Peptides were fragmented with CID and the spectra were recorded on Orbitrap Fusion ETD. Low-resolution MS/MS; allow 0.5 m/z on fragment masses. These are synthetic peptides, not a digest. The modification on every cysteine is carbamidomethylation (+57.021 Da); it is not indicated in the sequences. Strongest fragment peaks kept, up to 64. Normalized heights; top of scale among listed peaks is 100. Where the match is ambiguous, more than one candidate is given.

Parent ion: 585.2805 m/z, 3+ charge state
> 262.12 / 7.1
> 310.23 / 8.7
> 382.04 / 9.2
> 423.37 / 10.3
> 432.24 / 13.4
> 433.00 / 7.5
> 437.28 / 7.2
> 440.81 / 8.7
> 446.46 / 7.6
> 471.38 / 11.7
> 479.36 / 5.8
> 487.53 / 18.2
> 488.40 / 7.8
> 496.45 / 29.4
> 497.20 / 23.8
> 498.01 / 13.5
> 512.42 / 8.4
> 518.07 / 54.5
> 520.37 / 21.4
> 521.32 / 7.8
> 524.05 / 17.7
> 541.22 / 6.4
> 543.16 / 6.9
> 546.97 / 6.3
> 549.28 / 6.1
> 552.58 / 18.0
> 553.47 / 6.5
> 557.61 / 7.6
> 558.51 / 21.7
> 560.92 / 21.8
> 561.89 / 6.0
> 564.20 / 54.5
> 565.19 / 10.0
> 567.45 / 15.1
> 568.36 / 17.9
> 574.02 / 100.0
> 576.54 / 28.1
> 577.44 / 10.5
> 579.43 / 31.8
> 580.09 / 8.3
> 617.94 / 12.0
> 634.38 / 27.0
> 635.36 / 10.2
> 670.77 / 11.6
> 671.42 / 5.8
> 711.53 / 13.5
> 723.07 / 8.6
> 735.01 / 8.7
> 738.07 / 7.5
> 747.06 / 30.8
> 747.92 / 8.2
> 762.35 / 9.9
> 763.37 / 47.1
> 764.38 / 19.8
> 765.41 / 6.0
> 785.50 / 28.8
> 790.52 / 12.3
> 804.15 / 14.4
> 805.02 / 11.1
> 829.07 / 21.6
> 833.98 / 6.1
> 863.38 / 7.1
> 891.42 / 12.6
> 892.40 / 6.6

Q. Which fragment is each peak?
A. 262.12: b2, 310.23: y2, 423.37: y3, 432.24: b7²⁺, 437.28: y7-H2O²⁺, 446.46: y7²⁺, 496.45: b8²⁺, 520.37: y4, 521.32: y4 isotope, 560.92: b9²⁺, 579.43: parent-H2O³⁺, 617.94: b10²⁺, 634.38: y5, 635.36: y5 isotope, 711.53: y11²⁺, 723.07: b12²⁺, 747.06: y12²⁺, 762.35: b6, 763.37: y6, 764.38: y6 isotope, 804.15: y13²⁺, 863.38: b7, 891.42: y7, 892.40: y7 isotope

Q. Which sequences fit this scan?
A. M(+15.99)NAKWDTQENPIYK
Confidence in the match: high

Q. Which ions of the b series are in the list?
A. b2, b6, b7, b8, b9, b10 and b12.

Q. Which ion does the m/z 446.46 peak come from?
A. The peak at m/z 446.46 comes from y7²⁺, that is, the last 7 residues (QENPIYK), charge 2+.

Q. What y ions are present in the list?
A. y2, y3, y4, y5, y6, y7, y11, y12 and y13.